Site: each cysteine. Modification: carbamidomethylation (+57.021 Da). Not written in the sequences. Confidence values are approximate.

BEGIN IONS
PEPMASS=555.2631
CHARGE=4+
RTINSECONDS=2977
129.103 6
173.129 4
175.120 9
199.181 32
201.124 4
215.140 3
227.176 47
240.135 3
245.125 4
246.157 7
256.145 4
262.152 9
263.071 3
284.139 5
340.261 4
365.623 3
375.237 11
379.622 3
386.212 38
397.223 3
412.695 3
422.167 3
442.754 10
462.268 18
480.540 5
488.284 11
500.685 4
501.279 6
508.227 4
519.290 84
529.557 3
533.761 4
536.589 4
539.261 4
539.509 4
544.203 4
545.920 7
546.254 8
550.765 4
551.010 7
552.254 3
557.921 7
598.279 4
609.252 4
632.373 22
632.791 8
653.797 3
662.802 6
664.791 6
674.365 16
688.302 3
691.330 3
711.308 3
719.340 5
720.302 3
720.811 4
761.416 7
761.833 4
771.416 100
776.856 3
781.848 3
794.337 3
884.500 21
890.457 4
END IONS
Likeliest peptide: M[Oxidation]DLESQIESLKEELGSLSR, carrying a calcium ion in place of two protons (+37.947 Da) at an undetermined site - highly likely, 90%
Observed mass: 2217.023 Da
Fragment matches: 175.120 [y1]; 245.125 [y2-NH3]; 262.152 [y2]; 263.071 [b2]; 375.237 [y3]; 462.268 [y4]; 501.279 [y5-H2O]; 519.290 [y5]; 539.261 [parent-CH4SO⁴⁺]; 539.509 [parent-CH4SO⁴⁺ M+1]; 550.765 [parent-H2O⁴⁺]; 551.010 [parent-NH3⁴⁺]; 632.373 [y6]; 664.791 [b11²⁺]; 674.365 [y12²⁺]; 720.302 [b12-H2O²⁺]; 720.811 [b12-H2O²⁺ M+1]; 761.416 [y7]; 890.457 [y8]

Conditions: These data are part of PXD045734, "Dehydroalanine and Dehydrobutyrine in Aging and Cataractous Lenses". Source species: Homo sapiens. Lens regions homogenized and split into water-soluble, urea-soluble and urea-insoluble fractions; reduced, alkylated, trypsin-digested, STAGE-tip cleaned; nanoLC C18 90-min gradient, Q Exactive Plus, data-dependent HCD MS/MS. Experimental condition: material: lens fiber cells; extract: urea-insoluble fraction. The peptides come from proteins digested with trypsin. Fragmentation technique: HCD.